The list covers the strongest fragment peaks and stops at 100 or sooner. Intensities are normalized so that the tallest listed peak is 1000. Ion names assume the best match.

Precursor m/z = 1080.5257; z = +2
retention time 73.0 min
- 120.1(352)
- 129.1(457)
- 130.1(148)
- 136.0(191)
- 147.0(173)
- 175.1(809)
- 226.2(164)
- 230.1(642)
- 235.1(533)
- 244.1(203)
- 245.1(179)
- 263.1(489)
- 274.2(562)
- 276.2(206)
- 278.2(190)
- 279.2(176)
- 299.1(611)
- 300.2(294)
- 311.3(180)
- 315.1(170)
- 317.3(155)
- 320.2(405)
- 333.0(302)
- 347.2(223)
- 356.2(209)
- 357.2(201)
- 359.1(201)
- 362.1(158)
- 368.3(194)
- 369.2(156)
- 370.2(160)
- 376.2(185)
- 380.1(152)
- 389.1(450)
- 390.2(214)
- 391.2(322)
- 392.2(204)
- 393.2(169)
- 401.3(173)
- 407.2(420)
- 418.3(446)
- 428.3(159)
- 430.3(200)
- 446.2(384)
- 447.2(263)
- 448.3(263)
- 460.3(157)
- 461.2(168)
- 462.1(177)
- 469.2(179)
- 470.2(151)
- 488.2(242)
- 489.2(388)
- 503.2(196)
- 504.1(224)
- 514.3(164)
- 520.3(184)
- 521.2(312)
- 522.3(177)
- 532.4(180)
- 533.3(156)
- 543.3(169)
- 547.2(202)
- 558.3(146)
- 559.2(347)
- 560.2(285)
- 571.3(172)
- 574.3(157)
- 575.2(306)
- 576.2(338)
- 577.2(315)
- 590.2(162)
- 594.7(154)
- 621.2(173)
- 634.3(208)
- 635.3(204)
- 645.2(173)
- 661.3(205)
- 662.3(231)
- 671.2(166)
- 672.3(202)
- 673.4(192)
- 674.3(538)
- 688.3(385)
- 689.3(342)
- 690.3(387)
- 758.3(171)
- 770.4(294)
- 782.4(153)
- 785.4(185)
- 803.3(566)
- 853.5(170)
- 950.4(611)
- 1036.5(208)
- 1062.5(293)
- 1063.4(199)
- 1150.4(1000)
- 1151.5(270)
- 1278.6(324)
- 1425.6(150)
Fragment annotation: 175.1 = y1 +R, 276.2 = y2 +T, 347.2 = y3 +A, 418.3 = y4 +A, 489.2 = y5 +A, 674.3 = y6 +K[Carbamidomethyl], 803.3 = y7 +E, 950.4 = y8 +F, 1150.4 = y10 +AE, 576.2 = y10++, 1278.6 = y11 +K, 1425.6 = y12 +F, 770.4 = y13++ +N, 263.1 = b2 +DF, 320.2 = b3 +G, 407.2 = b4 +S, 621.2 = b6 +VD, 785.4 = y7-H2O, 389.1 = b4-H2O, 488.2 = b5-H2O, 235.1 = a2, 120.1 = Imm-F, 1151.5 = y10 isotope
Potential peptides:
1. DFGSVDNFKAEFEK[Carbamidomethyl]AAATR - 90%
Formula: C95H142N26O32
Calculated monoisotopic mass: 2159.0283 Da
Matched intensity: 35%
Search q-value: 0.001
Precursor neutral mass: 2159.037 Da

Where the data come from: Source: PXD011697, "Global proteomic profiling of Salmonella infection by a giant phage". Taxon: Salmonella phage SPN3US. Sample details: material: cells; medium: M9CA medium with glucose. Protease: trypsin. The data come from Orbitrap Fusion Lumos. The fragment scans are low resolution (about ±0.5 m/z).